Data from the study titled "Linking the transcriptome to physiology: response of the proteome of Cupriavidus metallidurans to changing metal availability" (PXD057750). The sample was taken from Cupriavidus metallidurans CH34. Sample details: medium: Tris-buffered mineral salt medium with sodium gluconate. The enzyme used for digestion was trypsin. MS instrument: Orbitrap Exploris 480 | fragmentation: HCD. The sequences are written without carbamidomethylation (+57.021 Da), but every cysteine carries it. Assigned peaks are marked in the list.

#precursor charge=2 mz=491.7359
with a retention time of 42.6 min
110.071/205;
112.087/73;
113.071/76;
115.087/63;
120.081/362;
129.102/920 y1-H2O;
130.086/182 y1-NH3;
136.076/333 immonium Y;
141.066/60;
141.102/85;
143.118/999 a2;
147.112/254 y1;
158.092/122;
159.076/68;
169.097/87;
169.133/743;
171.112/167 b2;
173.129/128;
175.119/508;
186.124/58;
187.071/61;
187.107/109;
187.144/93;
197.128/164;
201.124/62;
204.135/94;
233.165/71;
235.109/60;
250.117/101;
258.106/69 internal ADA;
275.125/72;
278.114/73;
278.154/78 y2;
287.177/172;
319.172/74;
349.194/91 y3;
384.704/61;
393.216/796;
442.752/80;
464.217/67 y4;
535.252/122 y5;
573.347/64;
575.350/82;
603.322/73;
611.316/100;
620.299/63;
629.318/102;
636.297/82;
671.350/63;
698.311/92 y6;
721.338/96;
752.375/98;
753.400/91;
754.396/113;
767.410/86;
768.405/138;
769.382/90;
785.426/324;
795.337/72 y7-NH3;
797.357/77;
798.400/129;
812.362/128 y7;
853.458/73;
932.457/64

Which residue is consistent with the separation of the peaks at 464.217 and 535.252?
A residue mass of 71.037, that of alanine (A), matches the observed gap of 71.035.

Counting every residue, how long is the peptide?
Number of residues: 9.

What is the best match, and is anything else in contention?
GINYADAMK - 0.99

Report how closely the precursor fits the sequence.
Against the calculated m/z of 491.7368, the error is -1.7 ppm.